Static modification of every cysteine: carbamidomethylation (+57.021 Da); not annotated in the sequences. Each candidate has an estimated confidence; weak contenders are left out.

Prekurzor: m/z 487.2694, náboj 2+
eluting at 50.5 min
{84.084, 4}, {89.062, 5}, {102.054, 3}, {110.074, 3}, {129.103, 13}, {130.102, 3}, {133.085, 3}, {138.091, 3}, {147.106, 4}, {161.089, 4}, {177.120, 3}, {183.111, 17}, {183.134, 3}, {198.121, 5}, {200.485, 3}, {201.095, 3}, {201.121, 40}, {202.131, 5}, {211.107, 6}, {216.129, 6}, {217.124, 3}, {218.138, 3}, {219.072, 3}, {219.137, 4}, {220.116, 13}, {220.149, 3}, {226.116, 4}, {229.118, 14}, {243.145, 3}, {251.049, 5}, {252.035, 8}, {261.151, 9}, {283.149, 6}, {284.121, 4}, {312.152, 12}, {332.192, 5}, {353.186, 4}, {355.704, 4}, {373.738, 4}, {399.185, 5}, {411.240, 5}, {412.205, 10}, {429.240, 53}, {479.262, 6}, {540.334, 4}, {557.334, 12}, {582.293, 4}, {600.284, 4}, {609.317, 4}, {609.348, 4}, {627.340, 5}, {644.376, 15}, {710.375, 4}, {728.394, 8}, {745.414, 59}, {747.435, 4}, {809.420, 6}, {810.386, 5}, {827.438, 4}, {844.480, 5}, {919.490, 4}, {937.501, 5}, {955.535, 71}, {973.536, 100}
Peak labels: y1 +K at 147.106, y2 +N at 261.151, y3 +A at 332.192, y4 +P at 429.240, y5 +K at 557.334, y6 +S at 644.376, y7 +T at 745.414, y8 +V at 844.480, b2 +EV at 229.118, b8 at 827.438, y1-H2O at 129.103, y2-H2O at 243.145, y4-NH3 at 412.205, y6-NH3 at 627.340, y7-NH3 at 728.394, b2-H2O at 211.107, b3-H2O at 312.152, b4-H2O at 399.185, b8-H2O at 809.420, b8-NH3 at 810.386, a1 at 102.054, a2 at 201.121, parent at 973.536, internal SK-H2O at 198.121, internal SK at 216.129
Rank 1: EVTSKPANK (confidence 99%)
PTMs: none | Monoisotopic mass: 972.5240 Da | Precursor error: +0.2 ppm | Explained intensity: 63% | Bonds covered: 8 of 8 | Residues the ladder does not order: none

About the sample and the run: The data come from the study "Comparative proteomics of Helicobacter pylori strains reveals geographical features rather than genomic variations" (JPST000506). Recorded for this sample: organism: Helicobacter pylori. Cleaved with trypsin.